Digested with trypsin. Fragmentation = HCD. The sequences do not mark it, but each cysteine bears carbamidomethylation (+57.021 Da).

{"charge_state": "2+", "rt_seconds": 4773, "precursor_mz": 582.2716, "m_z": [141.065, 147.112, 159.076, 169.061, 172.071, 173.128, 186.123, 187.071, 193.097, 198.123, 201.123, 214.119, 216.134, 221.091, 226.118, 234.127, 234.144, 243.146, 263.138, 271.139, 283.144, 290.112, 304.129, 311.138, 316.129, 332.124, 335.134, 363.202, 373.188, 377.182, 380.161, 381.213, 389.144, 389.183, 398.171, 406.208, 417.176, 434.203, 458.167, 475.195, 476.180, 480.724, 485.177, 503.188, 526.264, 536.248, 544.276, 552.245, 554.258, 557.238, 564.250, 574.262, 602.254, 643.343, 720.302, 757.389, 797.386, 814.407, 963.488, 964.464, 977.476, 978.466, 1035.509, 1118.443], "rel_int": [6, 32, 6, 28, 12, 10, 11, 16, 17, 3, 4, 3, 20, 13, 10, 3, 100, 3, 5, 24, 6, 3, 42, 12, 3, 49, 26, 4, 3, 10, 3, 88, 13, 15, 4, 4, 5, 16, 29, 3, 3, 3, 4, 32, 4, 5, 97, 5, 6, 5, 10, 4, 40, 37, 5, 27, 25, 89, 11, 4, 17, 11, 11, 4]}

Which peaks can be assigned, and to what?
147.112 → y_1 +K
234.144 → y_2 +S
381.213 → y_3 +F
544.276 → y_4 +Y
643.343 → y_5 +V
757.389 → y_6 +N
814.407 → y_7 +G
977.476 → y_8 +Y
187.071 → b_2 +EG
216.134 → y_2-H2O
363.202 → y_3-H2O
526.264 → y_4-H2O
797.386 → y_7-NH3
480.724 → y_8-NH3(2+)
169.061 → b_2-H2O
332.124 → b_3-H2O
389.144 → b_4-H2O
503.188 → b_5-H2O
602.254 → b_6-H2O
159.076 → a_2
172.071 → int(GN)
186.123 → int(NV-CO)
193.097 → int(GY-CO)
214.119 → int(NV)
221.091 → int(GY)
263.138 → int(VY)
271.139 → int(GNV)
283.144 → int(YF-CO)
311.138 → int(YF)
335.134 → int(YGN)
377.182 → int(NVY)
380.161 → int(YFS-H2O)
398.171 → int(YFS)
434.203 → int(YGNV)

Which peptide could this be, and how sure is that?
EGYGNVYFSK
Estimated confidence: secure

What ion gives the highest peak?
The m/z 234.144 peak is y_2, meaning the last 2 residues (SK), charge 1+.

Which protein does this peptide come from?
Ribosome-associated protein Y (AZI85_05560, A0A150WIP1, Bdellovibrio bacteriovorus), residues 34 to 43; it is shared, with other genes numbering 2.

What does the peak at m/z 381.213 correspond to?
At m/z 381.213 the ion is y_3, which denotes the last 3 residues (FSK), charge 1+.

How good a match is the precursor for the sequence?
The calculated m/z is 582.2720, so the error is -0.7 ppm.